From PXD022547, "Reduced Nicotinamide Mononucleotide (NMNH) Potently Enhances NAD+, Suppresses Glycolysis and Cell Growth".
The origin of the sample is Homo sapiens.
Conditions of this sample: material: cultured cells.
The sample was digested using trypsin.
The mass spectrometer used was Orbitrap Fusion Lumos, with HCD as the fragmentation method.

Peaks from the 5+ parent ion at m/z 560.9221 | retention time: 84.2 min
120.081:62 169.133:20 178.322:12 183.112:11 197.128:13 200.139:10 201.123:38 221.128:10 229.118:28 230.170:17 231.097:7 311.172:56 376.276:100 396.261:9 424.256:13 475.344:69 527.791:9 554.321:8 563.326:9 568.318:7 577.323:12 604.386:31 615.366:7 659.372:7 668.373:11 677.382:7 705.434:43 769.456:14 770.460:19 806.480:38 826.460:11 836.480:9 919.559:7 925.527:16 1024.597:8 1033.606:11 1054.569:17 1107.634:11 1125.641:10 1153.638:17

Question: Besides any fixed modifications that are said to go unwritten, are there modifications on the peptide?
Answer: Yes, the peptide is modified: a TMT 6/10/11-plex tag on K24.

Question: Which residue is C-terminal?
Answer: K, lysine.

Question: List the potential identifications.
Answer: VETGILRPGMVVTFAPVNITTEVK(tmt) - 99%

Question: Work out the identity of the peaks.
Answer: 120.081 = imm F; 169.133 = internal-PV-CO; 197.128 = internal-PV; 201.123 = a_2; 229.118 = b_2; 230.170 = tag ion; 231.097 = internal-ET; 311.172 = internal-PVN; 376.276 = y_1; 424.256 = internal-PVNI; 475.344 = y_2; 527.791 = b_10(2+); 568.318 = b_11-H2O(2+); 577.323 = b_11(2+); 604.386 = y_3; 615.366 = y_9(2+); 668.373 = b_13-H2O(2+); 677.382 = b_13(2+); 705.434 = y_4; 769.456 = b_7; 806.480 = y_5; 919.559 = y_6; 1033.606 = y_7; 1054.569 = b_10; 1125.641 = a_11; 1153.638 = b_11

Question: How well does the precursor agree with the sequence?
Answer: m/z calculated: 560.9227. Resulting error: -1.1 ppm.

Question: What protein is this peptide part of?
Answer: Elongation factor 1-alpha 2 (EEF1A2, Q05639), residues 267 to 290.